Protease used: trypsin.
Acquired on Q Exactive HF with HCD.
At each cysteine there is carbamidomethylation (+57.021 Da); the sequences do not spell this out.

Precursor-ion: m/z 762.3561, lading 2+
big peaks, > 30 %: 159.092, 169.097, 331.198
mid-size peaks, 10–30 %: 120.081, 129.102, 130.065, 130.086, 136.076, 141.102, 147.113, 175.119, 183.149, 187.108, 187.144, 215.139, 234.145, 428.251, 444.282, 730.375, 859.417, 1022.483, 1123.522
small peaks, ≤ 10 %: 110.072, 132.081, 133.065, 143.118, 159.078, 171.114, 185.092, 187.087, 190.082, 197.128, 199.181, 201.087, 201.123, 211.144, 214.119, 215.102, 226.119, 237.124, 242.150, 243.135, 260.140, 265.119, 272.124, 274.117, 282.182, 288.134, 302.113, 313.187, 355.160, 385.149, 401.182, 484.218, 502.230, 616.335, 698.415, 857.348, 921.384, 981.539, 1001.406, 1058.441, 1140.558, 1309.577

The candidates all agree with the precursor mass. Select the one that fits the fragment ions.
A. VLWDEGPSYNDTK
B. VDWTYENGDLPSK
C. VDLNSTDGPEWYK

Candidate B, VDWTYENGDLPSK.

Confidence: almost certain, 99%
Marked peaks:
* 147.113 = y(1)
* 234.145 = y(2)
* 331.198 = y(3)
* 444.282 = y(4)
* 616.335 = y(6)
* 730.375 = y(7)
* 859.417 = y(8)
* 1022.483 = y(9)
* 1123.522 = y(10)
* 215.102 = b(2)
* 401.182 = b(3)
* 502.230 = b(4)
* 129.102 = y(1)-H2O
* 130.086 = y(1)-NH3
* 313.187 = y(3)-H2O
* 484.218 = b(4)-H2O
* 187.108 = a(2)
* 183.149 = int LP-CO
* 185.092 = int PS
* 211.144 = int LP
* 237.124 = int TY-CO
* 260.140 = int WT-CO
* 265.119 = int TY
* 274.117 = int DW-CO
* 288.134 = int WT
* 302.113 = int DW
* 136.076 = imm. Y
* 159.092 = imm. W